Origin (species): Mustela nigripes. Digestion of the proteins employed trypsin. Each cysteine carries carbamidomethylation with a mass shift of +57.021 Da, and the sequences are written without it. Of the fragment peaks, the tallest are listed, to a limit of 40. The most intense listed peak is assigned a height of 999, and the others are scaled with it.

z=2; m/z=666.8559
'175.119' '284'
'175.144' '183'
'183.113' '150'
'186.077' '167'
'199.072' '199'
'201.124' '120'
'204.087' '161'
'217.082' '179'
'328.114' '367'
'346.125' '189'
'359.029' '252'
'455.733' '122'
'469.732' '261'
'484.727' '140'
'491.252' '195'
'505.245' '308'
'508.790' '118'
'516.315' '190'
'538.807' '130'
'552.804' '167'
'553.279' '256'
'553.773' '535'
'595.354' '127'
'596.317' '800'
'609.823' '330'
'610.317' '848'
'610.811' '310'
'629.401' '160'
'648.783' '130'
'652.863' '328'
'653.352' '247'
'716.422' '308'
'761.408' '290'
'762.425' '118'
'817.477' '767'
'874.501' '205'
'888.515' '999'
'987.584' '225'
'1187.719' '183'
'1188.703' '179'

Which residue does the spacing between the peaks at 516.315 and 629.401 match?
Taking the difference yields 113.086, in agreement with leucine or isoleucine (L/I), residue mass 113.084.

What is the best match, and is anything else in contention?
ESEVATSLVLER
Estimated confidence: 99%

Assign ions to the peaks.
y1 175.119; b2-18 199.072; b2 217.082; b3-18 328.114; b3 346.125; y4 516.315; y5 629.401; y7 817.477; y8 888.515; y9 987.584